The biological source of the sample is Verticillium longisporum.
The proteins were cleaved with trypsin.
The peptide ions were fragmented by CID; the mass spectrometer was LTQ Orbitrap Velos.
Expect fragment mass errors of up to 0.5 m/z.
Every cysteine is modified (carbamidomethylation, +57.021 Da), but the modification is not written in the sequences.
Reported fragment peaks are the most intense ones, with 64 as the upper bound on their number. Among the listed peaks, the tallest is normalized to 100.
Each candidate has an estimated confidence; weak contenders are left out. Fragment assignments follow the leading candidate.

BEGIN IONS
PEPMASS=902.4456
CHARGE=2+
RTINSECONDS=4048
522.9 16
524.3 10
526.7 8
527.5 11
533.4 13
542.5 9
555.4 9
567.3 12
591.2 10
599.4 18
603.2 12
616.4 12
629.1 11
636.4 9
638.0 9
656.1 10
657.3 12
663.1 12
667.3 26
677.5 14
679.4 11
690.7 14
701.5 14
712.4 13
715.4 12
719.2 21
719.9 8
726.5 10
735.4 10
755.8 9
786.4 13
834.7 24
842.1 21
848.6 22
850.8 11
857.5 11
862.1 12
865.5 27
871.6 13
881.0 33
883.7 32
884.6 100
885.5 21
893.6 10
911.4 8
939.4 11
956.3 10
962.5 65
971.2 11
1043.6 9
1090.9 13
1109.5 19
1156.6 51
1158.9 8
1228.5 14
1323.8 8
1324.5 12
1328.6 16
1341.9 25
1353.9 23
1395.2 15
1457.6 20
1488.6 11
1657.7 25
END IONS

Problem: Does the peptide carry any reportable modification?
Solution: No modification to report.

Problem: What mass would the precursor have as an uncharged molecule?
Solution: The m/z less the proton mass (1.00728), all multiplied by 2, is 1802.877 Da.

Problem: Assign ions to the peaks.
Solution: 591.2 (y5) | 962.5 (y9) | 1109.5 (y10) | 555.4 (y10^2) | 956.3 (b8) | 1043.6 (b9) | 1156.6 (b10) | 1328.6 (b12) | 1457.6 (b13) | 1657.7 (b15) | 939.4 (b8-NH3) | 667.3 (a6) | 893.6 (precursor-H2O^2)

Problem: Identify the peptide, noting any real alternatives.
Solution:
  ATFLDFFNSLGDESIK (0.99)

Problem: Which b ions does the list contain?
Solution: b8, b9, b10, b12, b13 and b15.

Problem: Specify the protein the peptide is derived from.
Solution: Peptidase M1 leukotriene A4 hydrolase/aminopeptidase C-terminal domain-containing protein (BN1723_005725, A0A0G4NB30), residues 1039 to 1054 (other genes whose proteins hold it: 1).